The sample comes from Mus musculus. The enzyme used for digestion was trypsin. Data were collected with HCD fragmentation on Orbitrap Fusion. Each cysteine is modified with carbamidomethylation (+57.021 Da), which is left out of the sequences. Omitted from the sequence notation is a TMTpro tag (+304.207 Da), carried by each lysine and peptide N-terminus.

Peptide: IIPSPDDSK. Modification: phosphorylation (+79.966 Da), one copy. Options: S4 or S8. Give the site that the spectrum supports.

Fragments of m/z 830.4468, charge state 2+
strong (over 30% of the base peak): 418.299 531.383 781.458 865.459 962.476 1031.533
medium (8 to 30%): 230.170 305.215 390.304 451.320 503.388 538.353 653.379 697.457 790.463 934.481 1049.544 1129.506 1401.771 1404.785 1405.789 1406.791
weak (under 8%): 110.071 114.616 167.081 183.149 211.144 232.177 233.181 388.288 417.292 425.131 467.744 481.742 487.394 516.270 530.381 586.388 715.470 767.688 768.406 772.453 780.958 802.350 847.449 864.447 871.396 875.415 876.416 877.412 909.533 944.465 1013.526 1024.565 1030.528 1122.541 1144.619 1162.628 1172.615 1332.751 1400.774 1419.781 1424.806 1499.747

The observation of y2 at 538.353, y3 at 653.379 and y5 at 865.459 is consistent with S4 and inconsistent with S8. Assigned site S4: IIPS(+79.97)PDDSK.

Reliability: very strong
Marked peaks:
y1 +K: 451.32
y2 +S: 538.35
y3 +D: 653.38
y4 +D: 768.41
y5 +P: 865.46
y7 +PS(+79.97): 1129.51
b1 +I: 418.30
b2 +I: 531.38
b7: 1122.54
y5-H2O: 847.45
y6-H3PO4: 934.48
y6-H3PO4 2+: 467.74
y7-H3PO4: 1031.53
y7-H3PO4 2+: 516.27
y8-H3PO4: 1144.62
b4-H3PO4: 697.46
b6-H3PO4: 909.53
b7-H3PO4: 1024.57
a1: 390.30
a2: 503.39
parent-H3PO4 2+: 781.46
IP-CO internal: 183.15
IP internal: 211.14
whole tag: 305.22